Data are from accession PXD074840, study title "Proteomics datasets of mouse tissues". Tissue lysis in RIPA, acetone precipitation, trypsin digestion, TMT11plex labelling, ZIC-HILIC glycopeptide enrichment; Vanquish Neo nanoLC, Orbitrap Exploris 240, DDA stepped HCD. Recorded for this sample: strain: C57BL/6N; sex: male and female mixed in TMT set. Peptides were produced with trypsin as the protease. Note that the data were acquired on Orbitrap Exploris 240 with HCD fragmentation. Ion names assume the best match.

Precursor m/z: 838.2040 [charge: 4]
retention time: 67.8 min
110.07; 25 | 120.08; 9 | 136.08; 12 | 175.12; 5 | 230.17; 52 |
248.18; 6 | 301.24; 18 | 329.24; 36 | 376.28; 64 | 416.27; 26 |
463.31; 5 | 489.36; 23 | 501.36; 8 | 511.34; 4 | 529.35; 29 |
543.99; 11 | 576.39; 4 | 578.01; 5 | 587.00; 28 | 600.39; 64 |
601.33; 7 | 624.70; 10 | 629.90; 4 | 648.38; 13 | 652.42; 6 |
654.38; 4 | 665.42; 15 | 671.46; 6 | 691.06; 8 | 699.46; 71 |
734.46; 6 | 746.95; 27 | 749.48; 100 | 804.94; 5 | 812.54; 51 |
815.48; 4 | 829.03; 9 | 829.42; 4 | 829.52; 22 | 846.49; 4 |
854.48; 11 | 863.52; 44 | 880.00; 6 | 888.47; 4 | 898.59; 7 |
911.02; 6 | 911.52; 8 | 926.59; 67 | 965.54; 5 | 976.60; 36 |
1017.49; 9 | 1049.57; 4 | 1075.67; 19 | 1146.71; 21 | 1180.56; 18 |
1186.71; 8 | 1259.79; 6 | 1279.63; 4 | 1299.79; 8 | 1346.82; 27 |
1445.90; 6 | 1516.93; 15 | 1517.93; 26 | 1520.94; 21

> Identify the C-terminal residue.
R = arginine.

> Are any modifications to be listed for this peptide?
Yes, the peptide is modified: a TMT 6/10/11-plex tag on the N-terminus and a TMT 6/10/11-plex tag on K3.

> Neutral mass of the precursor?
In daltons, 3348.787, from (m/z − 1.00728) × 4.

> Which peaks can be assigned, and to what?
175.12,y1
601.33,y5
829.42,y7
1017.49,y9
1180.56,y10
1279.63,y11
629.90,b7 2+
665.42,b8 2+
746.95,b9 2+
815.48,b10 2+
543.99,b10 3+
880.00,b11 2+
587.00,b11 3+
624.70,b12 3+
648.38,b13 3+
691.06,b14 3+
110.07,imm. H
120.08,imm. F
136.08,imm. Y
230.17,whole tag

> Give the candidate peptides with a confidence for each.
(+229.16)-FIK(+229.16)PLSNAYHELAQVYSTNNPSELR (secure, 99%)
Probable second peptide in the scan: (+229.16)-VSLAVLNPYIK(+229.16), 2+, precursor 838.03. Ions: y1 376.28, b2 416.27, y2 489.36, b3 529.35, b4 600.39, y3 652.42, b5 699.46, y4 749.48, b6 812.54, y5 863.52, b7 926.59, y6 976.60, y7 1075.67, y8 1146.71, b9 1186.71, y9 1259.79, b10 1299.79, y10 1346.82